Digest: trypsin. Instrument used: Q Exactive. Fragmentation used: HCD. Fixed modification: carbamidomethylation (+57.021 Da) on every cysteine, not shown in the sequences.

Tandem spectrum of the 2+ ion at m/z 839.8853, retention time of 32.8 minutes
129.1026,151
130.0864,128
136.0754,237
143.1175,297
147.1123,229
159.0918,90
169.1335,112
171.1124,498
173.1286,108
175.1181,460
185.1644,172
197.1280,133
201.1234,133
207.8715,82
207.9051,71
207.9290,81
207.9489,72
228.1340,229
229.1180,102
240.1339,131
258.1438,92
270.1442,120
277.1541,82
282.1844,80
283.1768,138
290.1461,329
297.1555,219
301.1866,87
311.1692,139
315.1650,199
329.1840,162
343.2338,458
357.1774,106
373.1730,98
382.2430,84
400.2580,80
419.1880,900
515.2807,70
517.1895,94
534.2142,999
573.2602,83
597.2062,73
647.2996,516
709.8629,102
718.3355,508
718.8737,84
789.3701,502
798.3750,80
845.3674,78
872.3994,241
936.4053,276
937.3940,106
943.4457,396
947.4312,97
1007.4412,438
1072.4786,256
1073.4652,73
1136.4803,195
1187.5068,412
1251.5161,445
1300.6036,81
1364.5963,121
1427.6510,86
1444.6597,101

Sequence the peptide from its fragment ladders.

The precursor is at m/z 839.8853, its charge is 2+, and its neutral mass is 1677.756 Da.

y series, read from the C-terminus, starting from water plus a proton (19.018):
y1 175.1181: +156.1003 = R
y2 290.1461: +115.0280 = D
y3 419.1880: +129.0419 = E
y4 534.2142: +115.0262 = a gap consistent with D
y5 647.2996: +113.0854 = L/I
y6 718.3355: +71.0359 = A
y7 789.3701: +71.0346 = A
y8 936.4053: +147.0352 = M(+15.99)
y9 1007.4412: +71.0359 = A
y10 1136.4803: +129.0391 = E
y11 1251.5161: +115.0358 = D
y12 1364.5963: +113.0802 = L/I
MH+ exceeds the last y ion by 314.17, corresponding to a gap (could be K + W, in either order)

b series, N-terminal end first, starting from the mass of a proton (1.007):
b2 171.1124: +170.1051 = a gap (could be A + V, or G + L/I, in either order)
b3 228.1340: +57.0216 = G
b4 315.1650: +87.0310 = S

What the steps support is (170.1051 Da)GSLDEAM(+15.99)AAL(115.0262 Da)EDR; they leave the rest open. L = Leu or Ile.

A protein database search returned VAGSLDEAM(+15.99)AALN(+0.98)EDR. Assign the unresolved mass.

Gap 170.1051 -> VA (170.106)
Gap 115.0262 -> N(+0.98) (115.027)
Total: 1677.752 Da calculated, 1677.756 Da from the precursor.

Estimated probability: 99%
Fragment matches: 175.1181 -> y1 +R; 290.1461 -> y2 +D; 419.1880 -> y3 +E; 534.2142 -> y4 +N(+0.98); 647.2996 -> y5 +L; 718.3355 -> y6 +A; 789.3701 -> y7 +A; 936.4053 -> y8 +M(+15.99); 1007.4412 -> y9 +A; 1136.4803 -> y10 +E; 1251.5161 -> y11 +D; 1364.5963 -> y12 +L; 171.1124 -> b2 +VA; 228.1340 -> b3 +G; 315.1650 -> b4 +S; 517.1895 -> y4-NH3; 943.4457 -> y9-CH4SO; 1187.5068 -> y11-CH4SO; 1300.6036 -> y12-CH4SO; 1444.6597 -> y14-CH4SO; 297.1555 -> b4-H2O; 143.1175 -> a2; 173.1286 -> SL-CO internal; 201.1234 -> SL internal; 229.1180 -> LD internal; 240.1339 -> GSL-H2O internal; 258.1438 -> GSL internal; 329.1840 -> AGSL internal; 373.1730 -> GSLD internal